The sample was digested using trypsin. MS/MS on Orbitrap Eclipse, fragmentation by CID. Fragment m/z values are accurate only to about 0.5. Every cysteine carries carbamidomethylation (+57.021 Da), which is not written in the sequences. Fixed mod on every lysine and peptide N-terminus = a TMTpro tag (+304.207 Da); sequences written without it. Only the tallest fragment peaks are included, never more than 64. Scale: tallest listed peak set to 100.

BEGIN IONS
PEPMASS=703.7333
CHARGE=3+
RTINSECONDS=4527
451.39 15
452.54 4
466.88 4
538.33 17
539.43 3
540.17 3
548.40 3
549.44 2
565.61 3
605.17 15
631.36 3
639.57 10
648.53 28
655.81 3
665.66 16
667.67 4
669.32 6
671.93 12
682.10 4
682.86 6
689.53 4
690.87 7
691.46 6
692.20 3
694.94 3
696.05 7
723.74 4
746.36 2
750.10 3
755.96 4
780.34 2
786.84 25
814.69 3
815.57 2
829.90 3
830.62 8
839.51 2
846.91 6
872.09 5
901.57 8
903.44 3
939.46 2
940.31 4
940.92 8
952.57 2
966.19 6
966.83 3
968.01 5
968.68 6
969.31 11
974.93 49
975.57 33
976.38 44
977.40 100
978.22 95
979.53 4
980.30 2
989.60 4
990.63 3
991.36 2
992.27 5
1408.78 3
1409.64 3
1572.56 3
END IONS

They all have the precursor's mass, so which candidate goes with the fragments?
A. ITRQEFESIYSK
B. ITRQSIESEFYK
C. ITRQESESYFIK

Option A, ITRQEFESIYSK. Count the b and y ions that match: 12 for A, 4 for B and 4 for C.

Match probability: 0.99
Ion assignments:
451.39 → y1
538.33 → y2
814.69 → y4
901.57 → y5
466.88 → b5²⁺
605.17 → b7²⁺
648.53 → b8²⁺
1408.78 → b9
829.90 → b11²⁺
639.57 → b8-H2O²⁺
786.84 → b10²⁺ or y10-H2O²⁺
452.54 → y1 13C
539.43 → y2 13C
1409.64 → b9 13C